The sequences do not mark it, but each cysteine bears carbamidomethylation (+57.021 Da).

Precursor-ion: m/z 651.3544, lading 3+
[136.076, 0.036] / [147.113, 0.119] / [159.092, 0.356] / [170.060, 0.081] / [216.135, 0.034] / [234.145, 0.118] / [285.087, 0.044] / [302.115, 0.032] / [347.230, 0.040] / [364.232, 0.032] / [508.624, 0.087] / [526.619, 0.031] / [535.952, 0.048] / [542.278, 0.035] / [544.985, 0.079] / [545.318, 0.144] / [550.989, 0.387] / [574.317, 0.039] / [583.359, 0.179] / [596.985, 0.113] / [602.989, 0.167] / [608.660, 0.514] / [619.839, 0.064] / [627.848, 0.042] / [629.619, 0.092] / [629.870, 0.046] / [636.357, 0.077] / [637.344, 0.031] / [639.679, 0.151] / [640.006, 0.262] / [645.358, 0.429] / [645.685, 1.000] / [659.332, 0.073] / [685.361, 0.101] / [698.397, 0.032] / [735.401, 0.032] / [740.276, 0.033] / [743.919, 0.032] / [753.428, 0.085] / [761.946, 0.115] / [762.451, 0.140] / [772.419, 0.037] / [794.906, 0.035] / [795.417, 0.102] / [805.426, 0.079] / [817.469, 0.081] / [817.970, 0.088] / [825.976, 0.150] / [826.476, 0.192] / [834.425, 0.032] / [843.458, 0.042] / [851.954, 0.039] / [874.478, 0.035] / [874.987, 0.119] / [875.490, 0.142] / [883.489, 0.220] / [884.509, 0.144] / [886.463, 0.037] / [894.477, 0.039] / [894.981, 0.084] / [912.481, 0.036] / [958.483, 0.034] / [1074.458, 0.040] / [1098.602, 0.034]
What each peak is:
y1: 147.113
y2: 234.145
y3: 347.230
y5: 583.359
y13²⁺: 761.946
y14²⁺: 825.976
y14³⁺: 550.989
y15²⁺: 883.489
b2: 302.115
b10²⁺: 627.848
b11²⁺: 685.361
y2-H2O: 216.135
y14-NH3²⁺: 817.469
y15-H2O²⁺: 874.478
y15-NH3²⁺: 874.987
b13-NH3²⁺: 794.906
b15-H2O²⁺: 894.477
b15-NH3²⁺: 894.981
p-H2O³⁺: 645.358
p-NH3³⁺: 645.685
W immonium: 159.092
y13²⁺ M+1: 762.451
y14-NH3²⁺ M+1: 817.970
y14²⁺ M+1: 826.476
y15-NH3²⁺ M+1: 875.490
Likeliest peptide: WDQTLAARRRDVHLSK
ID confidence: 90%
Mods: none
Mass error: -4.4 ppm
Intensity explained: 58%
Bonds covered: 8 of 15
Protein match: Protein polybromo-1 (PBRM1, Q86U86)
Residues: 1627-1642
Organism: Homo sapiens
Observed mass: 1951.041 Da

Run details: The origin of the sample is Homo sapiens. Sample conditions: strain: U2OS; treatment: untreated; time: 0 h; extract: His10-SUMO-2 conjugate purification (denaturing). Proteins were proteolysed with trypsin. Peptide fragmentation: HCD.